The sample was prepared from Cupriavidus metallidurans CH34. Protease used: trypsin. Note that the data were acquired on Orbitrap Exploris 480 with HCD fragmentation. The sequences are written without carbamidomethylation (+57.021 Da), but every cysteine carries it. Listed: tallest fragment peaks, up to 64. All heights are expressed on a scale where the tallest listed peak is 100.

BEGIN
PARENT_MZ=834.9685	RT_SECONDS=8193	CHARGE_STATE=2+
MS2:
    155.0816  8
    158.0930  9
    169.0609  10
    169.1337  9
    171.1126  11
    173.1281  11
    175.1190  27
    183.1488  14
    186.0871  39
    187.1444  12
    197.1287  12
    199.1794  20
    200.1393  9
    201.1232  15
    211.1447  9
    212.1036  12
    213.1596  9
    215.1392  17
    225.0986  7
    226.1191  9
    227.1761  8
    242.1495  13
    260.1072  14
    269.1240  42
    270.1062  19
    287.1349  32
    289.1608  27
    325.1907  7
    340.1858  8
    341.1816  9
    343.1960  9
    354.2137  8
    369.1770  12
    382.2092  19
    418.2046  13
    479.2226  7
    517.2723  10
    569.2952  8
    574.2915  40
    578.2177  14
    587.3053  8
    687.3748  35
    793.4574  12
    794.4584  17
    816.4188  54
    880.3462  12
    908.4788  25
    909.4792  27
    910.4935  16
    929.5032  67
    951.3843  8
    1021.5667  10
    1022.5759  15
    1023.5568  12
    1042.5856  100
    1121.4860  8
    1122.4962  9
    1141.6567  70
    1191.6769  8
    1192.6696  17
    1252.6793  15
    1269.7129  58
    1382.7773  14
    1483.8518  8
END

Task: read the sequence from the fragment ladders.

Taking the precursor at m/z 834.9685 with its charge of 2+, we get a neutral mass of 1667.922 Da.

Reading the y ions from the C-terminus, with water plus a proton (19.018) as the start:
y1 175.1190: +156.1012 = R
y ion 289.1608: +114.0418 = a mass that would fit N, or G + G
y ion 418.2046: +129.0438 = E
y ion 517.2723: +99.0677 = V
y ion 574.2915: +57.0192 = G
y ion 687.3748: +113.0833 = L/I
y ion 816.4188: +129.0440 = E
y ion 929.5032: +113.0844 = L/I
y ion 1042.5856: +113.0824 = L/I
y ion 1141.6567: +99.0711 = V
y ion 1269.7129: +128.0562 = Q
y ion 1483.8518: +214.1389 = a gap that may be L/I + T (this step gives no order)
Delta (MH+ - last y): 185.08 = a gap that may be A + N, or G + Q (this step gives no order)

b ladder from the N-terminus, baseline proton = 1.007:
b2 186.0871: +185.0798 = a gap that may be A + N, or G + Q (this step gives no order)
b3 287.1349: +101.0478 = T

The complement of y 1269.7129 lies 113.09 from b 287.1349: L/I

These steps get as far as <185.0798>TLQVLLELGVE<114.0418>R, leaving the gaps open. I and L are not distinguished.

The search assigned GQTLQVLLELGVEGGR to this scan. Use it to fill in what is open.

185.0798: GQ, 185.080 by calculation
114.0418: GG, 114.043 by calculation
Calculated mass 1667.921 Da; observed 1667.922 Da.

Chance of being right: 0.99
Marked peaks: y1 175.12 | y3 289.16 | y4 418.20 | y5 517.27 | y6 574.29 | y7 687.37 | y8 816.42 | y9 929.50 | y10 1042.59 | y11 1141.66 | y12 1269.71 | y14 1483.85 | b2 186.09 | b3 287.13 | y12-NH3 1252.68 | b2-NH3 169.06 | b3-H2O 269.12 | b3-NH3 270.11 | b4-H2O 382.21 | a2 158.09 | internal LG 171.11 | internal TL-CO 187.14 | internal TL-H2O 197.13 | internal LL-CO 199.18 | internal VL 213.16 | internal TL 215.14 | internal LL 227.18 | internal LQ 242.15 | internal QTL 343.20